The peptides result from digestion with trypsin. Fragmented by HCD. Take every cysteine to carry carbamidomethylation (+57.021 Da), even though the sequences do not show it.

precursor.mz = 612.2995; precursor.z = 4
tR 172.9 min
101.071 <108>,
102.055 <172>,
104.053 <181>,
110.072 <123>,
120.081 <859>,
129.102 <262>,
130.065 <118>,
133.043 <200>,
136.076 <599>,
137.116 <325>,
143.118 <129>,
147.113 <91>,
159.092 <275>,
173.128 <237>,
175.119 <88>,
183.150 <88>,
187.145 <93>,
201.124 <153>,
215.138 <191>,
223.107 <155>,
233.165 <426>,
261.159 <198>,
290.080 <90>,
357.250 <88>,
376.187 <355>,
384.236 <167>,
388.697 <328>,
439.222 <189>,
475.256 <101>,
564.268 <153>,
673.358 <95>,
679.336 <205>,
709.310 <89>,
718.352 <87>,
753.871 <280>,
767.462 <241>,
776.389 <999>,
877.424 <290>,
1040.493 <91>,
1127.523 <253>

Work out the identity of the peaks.
| m/z | ion |
|---|---|
| 175.119 | y1 |
| 679.336 | y6 |
| 776.389 | y7 |
| 388.697 | y7++ |
| 877.424 | y8 |
| 439.222 | y8++ |
| 1040.493 | y9 |
| 1127.523 | y10 |
| 564.268 | y10++ |
| 261.159 | b2 |
| 376.187 | b3 |
| 475.256 | b4 |
| 673.358 | b6 |
| 233.165 | a2 |
| 173.128 | LS-CO internal |
| 187.145 | TL-CO internal |
| 201.124 | LS internal |
| 215.138 | TL internal |
| 290.080 | CE internal |
| 102.055 | E immonium |
| 104.053 | M immonium |
| 120.081 | F immonium |
| 133.043 | C(cam) immonium |
| 136.076 | Y immonium |

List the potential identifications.
FIDVPTLCEMLSYTPSSSKDR [secure]

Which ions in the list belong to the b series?
b2, b3, b4 and b6.

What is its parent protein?
Mannose-6-phosphate isomerase (MPI, P34949), residues 302 to 322.